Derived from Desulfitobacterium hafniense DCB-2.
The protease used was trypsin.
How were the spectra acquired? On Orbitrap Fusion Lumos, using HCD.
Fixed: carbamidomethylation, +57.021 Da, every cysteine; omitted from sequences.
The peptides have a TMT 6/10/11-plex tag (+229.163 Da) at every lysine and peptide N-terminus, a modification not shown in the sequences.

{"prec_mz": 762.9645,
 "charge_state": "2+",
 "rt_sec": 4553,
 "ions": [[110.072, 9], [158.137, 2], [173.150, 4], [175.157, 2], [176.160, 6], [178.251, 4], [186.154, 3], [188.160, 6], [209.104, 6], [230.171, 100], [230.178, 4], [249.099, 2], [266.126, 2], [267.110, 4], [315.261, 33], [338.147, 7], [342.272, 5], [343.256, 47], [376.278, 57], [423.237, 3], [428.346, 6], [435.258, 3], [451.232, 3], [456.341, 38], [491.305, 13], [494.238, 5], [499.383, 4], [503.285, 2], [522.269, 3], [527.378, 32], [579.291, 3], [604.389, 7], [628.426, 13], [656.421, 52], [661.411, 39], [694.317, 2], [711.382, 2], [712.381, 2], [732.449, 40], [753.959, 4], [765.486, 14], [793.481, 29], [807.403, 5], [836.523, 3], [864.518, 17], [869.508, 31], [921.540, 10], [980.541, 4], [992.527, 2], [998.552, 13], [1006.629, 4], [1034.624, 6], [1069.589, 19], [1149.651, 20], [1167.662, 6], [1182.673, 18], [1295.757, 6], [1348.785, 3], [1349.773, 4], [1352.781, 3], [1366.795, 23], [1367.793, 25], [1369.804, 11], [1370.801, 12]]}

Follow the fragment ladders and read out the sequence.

Precursor (2+) at m/z 762.9645: neutral mass 1523.914 Da.

y series, reading in from the C-terminus, initial value water plus a proton (19.018):
y1 376.278: +357.260 = K(+229.16)
y2 491.305: +115.027 = D
y3 604.389: +113.084 = L/I
y4 661.411: +57.022 = G
y5 732.449: +71.038 = A
y6 869.508: +137.059 = H
y7 998.552: +129.044 = E
y8 1069.589: +71.037 = A
y9 1182.673: +113.084 = L/I
Intact peptide (MH+) less the final y ion: 342.25 = L/I with the terminal +229.16

b ladder, read from the N-terminal end, beginning with a proton (1.007):
b1 343.256: +342.249 = L/I with the terminal +229.16
b2 456.341: +113.085 = L/I
b3 527.378: +71.037 = A
b4 656.421: +129.043 = E
b5 793.481: +137.060 = H
b6 864.518: +71.037 = A
b7 921.540: +57.022 = G
b8 1034.624: +113.084 = L/I
b9 1149.651: +115.027 = D
Remaining mass between the last b ion and MH+ - H2O: 357.26 = K(+229.16)

Peptide: ILAEHAGLDK | calculated mass: 1523.908 Da. The ladders do not distinguish L from I.

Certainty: very high, 99%
Marked peaks: y1 +K (376.278); y2 +D (491.305); y3 +L (604.389); y4 +G (661.411); y5 +A (732.449); y6 +H (869.508); y6^2 (435.258); y7 +E (998.552); y8 +A (1069.589); y9 +L (1182.673); b1 +I (343.256); b2 +L (456.341); b3 +A (527.378); b4 +E (656.421); b5 +H (793.481); b6 +A (864.518); b7 +G (921.540); b8 +L (1034.624); b9 +D (1149.651); y7-H2O (980.541); a1 (315.261); a2 (428.346); a3 (499.383); a4 (628.426); a5 (765.486); a6 (836.523); a8 (1006.629); parent-H2O^2 (753.959); internal HA (209.104); internal EH-H2O (249.099); internal HAG (266.126); internal EH (267.110); internal AEH (338.147); internal LAEH (451.232); Imm-H (110.072); tag ion (230.171)